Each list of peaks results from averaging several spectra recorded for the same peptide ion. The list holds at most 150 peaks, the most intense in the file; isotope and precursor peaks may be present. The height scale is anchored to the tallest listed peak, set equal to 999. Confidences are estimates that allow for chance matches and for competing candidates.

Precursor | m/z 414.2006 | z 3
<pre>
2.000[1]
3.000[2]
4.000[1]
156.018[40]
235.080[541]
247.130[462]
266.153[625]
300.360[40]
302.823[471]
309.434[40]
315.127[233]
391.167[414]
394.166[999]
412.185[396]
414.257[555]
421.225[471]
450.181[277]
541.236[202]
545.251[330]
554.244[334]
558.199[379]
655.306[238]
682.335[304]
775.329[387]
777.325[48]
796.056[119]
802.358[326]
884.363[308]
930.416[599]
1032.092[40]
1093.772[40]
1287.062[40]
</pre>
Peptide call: HHHFFNHHK
Assignment confidence: probable, 90%
Theoretical neutral mass: 1239.5798 Da; Share of listed intensity explained: 34%; Bonds covered: 3 of 8
Assigned peaks: 247.130 = a2 | 394.166 = b3-18 | 412.185 = b3 | 421.225 = y3 | 541.236 = b4-18 | 682.335 = y5 | 802.358 = b6-18

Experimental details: Species of origin: Zea mays. The fragmentation method was CID.